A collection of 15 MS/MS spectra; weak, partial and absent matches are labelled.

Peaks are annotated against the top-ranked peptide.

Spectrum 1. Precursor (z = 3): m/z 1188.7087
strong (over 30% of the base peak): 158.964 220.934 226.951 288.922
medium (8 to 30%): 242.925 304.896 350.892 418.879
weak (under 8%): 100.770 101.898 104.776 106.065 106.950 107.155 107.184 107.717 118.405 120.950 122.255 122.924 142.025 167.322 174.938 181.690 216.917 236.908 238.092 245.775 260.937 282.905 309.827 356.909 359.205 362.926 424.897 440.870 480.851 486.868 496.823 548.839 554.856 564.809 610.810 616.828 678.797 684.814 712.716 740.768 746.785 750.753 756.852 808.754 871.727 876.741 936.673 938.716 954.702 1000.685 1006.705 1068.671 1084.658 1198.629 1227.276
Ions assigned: no assignments
Suggested sequence: no confident match

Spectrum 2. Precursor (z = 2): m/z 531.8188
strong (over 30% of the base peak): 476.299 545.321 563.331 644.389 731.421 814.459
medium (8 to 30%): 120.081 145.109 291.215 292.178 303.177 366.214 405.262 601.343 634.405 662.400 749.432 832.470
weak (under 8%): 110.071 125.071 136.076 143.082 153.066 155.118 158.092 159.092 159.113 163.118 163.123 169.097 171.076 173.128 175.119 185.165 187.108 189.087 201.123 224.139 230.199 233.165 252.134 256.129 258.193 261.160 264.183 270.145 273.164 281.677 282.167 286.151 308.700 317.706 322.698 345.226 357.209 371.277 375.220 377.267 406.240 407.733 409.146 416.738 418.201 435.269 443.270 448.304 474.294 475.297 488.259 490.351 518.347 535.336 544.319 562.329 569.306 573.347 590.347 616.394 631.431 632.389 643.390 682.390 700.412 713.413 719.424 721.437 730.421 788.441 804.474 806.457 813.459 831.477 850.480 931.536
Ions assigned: no assignments
Suggested sequence: not identified

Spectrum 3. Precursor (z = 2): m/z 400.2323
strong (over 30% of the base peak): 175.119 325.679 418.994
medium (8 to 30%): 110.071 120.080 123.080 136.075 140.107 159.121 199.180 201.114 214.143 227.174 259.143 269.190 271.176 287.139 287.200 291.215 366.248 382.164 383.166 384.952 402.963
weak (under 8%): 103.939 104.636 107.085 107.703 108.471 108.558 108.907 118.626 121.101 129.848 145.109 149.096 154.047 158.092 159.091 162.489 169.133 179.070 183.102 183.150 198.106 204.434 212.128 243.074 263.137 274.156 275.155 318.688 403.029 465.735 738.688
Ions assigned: no assignments
Suggested sequence: unidentified

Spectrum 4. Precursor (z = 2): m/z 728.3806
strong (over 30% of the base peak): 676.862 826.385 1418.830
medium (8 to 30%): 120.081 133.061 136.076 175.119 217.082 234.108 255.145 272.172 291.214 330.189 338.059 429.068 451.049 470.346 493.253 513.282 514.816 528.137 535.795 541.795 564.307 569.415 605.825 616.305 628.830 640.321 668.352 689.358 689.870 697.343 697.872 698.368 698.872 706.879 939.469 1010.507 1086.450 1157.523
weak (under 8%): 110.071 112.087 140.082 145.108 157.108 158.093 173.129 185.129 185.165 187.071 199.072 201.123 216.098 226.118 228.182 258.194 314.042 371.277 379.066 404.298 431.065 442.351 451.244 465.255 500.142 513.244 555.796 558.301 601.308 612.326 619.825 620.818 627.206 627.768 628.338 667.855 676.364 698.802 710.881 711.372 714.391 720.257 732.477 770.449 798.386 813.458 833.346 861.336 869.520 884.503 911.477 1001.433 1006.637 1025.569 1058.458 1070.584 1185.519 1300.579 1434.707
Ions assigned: no assignments
Suggested sequence: unidentified

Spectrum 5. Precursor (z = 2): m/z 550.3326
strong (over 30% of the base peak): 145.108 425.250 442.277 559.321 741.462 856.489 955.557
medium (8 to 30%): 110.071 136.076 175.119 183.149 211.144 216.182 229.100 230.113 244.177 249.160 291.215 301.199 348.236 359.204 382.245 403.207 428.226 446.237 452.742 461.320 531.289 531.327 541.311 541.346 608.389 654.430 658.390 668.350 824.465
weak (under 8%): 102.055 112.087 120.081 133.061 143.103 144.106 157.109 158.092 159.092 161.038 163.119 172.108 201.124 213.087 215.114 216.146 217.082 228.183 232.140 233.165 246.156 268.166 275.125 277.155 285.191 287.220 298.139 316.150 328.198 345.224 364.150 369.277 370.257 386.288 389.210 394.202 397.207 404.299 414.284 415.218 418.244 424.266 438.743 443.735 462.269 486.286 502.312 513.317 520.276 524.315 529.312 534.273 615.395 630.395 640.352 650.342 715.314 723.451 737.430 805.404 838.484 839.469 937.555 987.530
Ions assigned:
175.12,y1 +R
232.14,y2 +G
345.22,y3 +L
442.28,y4 +P
529.31,y5 +S
216.15,b1 +[iTRAQ4plex]-A
658.39,b5
157.11,y1-18
158.09,y1-17
215.11,y2-17
328.20,y3-17
424.27,y4-18
425.25,y4-17
737.43,b6-18
630.40,a5
102.06,immonium E
112.09,immonium R-17
145.11,intact tag
Suggested sequence: [iTRAQ4plex]-AEILSPLGR, probability 0.85; other, probability 0.15
Bonds covered: 6 of 8

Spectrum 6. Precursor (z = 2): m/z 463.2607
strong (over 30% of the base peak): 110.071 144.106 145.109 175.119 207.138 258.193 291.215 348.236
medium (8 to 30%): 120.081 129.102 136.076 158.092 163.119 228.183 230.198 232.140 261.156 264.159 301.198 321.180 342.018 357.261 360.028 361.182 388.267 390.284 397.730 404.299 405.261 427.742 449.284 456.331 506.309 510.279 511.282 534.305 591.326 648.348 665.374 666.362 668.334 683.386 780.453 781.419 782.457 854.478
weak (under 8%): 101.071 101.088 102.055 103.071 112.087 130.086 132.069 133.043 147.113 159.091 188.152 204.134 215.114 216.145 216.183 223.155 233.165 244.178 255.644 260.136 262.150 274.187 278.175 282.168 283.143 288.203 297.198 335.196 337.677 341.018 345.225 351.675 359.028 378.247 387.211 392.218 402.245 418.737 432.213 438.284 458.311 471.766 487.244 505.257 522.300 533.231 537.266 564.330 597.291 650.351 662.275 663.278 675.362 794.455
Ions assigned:
175.12,y1 +R
668.33,y6
258.19,b1 +[iTRAQ4plex]-I
405.26,b2 +F
506.31,b3 +T
158.09,y1-17
230.20,a1
112.09,immonium R-17
120.08,immonium F
145.11,intact tag
Suggested sequence: [iTRAQ4plex]-IFTGSTR, probability 0.55; other, probability 0.45

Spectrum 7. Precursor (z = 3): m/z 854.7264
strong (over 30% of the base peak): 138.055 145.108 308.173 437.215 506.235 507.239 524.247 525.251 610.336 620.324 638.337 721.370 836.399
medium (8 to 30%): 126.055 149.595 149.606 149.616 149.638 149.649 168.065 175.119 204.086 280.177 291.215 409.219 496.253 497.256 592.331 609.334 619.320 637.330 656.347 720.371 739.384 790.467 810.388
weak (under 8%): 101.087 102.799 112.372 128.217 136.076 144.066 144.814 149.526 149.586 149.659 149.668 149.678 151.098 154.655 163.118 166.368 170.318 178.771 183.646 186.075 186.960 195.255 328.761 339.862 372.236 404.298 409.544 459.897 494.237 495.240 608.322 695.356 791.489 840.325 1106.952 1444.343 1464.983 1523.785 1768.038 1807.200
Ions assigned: no assignments
Suggested sequence: none found

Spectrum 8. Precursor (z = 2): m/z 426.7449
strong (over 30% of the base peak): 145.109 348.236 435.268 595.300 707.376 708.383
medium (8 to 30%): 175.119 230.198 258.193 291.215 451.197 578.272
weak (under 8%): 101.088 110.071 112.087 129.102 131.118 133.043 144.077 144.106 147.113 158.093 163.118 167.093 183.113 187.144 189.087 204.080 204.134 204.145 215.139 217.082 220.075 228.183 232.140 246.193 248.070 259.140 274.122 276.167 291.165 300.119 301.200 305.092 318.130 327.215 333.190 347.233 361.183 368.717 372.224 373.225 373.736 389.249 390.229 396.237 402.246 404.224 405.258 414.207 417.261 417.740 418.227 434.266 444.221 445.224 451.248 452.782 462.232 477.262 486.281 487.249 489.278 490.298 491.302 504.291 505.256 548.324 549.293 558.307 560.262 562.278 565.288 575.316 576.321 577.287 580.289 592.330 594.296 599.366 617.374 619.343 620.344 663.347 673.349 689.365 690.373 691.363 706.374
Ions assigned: no assignments
Suggested sequence: none found

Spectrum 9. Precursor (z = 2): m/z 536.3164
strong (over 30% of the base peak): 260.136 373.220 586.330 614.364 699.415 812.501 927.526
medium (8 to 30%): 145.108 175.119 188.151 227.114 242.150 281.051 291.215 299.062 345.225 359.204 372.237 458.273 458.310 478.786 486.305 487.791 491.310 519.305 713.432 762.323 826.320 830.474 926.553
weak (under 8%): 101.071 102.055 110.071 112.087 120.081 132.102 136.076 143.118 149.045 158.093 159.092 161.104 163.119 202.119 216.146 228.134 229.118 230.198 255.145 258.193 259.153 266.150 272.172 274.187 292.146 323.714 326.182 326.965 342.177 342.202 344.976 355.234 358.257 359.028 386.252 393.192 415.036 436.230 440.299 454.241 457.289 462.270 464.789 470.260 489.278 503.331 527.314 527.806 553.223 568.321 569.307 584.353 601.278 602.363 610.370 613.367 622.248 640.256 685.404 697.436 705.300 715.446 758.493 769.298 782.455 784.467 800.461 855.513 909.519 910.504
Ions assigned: no assignments
Suggested sequence: none found

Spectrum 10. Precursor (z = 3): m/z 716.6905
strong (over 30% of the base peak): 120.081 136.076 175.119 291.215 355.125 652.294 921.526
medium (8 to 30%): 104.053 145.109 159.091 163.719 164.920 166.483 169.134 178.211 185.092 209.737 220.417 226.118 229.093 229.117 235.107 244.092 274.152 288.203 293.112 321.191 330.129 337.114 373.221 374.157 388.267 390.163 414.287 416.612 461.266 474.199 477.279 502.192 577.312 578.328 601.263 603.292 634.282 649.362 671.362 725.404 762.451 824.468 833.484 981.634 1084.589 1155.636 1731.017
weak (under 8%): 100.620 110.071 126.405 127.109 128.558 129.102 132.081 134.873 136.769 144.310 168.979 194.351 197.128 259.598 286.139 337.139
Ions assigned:
175.12,y1 +R
725.40,y6
824.47,y7 +V
921.53,y8 +P
461.27,y8^2
1084.59,y9 +Y
1155.64,y10 +A
104.05,immonium M
110.07,immonium H
136.08,immonium Y
Suggested sequence: [Acetyl]-MNNSLDYLAYPVIVSNHR, probability 0.75; other, probability 0.25

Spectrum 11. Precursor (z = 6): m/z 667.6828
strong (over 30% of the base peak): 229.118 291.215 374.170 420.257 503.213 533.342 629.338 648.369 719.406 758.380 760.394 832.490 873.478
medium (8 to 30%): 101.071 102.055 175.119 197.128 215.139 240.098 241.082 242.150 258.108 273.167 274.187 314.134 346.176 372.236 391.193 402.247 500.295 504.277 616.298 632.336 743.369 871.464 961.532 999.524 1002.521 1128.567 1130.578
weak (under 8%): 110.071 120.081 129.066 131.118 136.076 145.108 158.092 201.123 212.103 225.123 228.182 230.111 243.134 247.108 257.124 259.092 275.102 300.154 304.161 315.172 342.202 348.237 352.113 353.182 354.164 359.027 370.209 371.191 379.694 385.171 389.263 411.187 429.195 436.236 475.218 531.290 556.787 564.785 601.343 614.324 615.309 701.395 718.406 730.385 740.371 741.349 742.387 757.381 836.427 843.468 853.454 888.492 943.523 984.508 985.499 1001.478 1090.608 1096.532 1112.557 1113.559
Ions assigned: no assignments
Suggested sequence: unidentified

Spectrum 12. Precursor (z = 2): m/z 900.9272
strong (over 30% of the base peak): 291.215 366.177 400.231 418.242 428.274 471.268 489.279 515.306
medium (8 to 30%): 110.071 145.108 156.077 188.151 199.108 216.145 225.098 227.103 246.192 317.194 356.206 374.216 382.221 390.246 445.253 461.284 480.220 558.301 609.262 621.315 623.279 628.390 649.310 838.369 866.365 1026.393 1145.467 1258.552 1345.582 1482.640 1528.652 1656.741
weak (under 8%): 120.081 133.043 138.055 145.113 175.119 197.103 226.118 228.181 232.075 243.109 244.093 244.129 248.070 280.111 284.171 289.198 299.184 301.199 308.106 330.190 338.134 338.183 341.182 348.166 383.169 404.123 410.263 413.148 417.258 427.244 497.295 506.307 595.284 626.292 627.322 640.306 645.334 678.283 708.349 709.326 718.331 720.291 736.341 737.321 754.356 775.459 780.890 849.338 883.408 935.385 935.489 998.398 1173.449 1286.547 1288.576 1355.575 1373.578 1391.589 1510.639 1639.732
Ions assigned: no assignments
Suggested sequence: unidentified

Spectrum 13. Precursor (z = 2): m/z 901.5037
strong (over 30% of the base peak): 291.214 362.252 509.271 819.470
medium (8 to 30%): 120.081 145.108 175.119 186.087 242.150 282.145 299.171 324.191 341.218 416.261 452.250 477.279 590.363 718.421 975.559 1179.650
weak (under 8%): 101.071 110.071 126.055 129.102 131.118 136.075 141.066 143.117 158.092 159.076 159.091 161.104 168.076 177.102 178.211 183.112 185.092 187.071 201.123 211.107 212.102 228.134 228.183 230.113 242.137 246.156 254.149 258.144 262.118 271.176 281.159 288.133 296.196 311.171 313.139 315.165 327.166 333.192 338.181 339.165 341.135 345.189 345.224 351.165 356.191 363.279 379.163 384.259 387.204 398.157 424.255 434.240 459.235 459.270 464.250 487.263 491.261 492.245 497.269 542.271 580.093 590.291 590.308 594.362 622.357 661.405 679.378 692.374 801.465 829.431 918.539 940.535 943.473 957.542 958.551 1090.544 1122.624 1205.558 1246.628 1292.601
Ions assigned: no assignments
Suggested sequence: unassigned

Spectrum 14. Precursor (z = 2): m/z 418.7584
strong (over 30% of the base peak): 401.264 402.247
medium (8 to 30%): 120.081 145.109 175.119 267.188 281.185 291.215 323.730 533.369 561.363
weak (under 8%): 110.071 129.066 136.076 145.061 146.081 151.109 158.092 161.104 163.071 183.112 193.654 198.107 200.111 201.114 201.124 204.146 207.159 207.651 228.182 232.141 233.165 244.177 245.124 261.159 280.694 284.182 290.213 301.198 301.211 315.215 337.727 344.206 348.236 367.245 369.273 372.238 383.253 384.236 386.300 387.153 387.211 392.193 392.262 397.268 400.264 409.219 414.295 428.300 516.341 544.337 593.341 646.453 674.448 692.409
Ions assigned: no assignments
Suggested sequence: no peptide assigned

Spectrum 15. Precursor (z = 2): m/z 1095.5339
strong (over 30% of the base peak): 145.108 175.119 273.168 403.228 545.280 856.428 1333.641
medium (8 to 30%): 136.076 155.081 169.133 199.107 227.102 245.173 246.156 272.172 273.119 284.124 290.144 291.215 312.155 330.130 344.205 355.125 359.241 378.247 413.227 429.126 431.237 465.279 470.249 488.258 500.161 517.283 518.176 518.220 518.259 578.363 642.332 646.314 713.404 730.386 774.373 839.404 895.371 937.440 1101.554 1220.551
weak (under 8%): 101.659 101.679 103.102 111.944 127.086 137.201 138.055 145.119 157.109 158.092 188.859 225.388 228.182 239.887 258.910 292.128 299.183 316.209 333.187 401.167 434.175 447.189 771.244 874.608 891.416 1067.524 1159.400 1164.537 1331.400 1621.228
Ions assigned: no assignments
Suggested sequence: none found

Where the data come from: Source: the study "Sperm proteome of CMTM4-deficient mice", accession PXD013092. The sample analysed here came from Mus musculus. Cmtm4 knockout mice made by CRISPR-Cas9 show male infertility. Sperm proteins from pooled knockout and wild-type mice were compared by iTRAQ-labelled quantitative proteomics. Conditions of this sample: material: sperm; itraq mix: Cmtm4 knockout and wild type. The proteins underwent trypsin digestion. Which instrument? Q Exactive.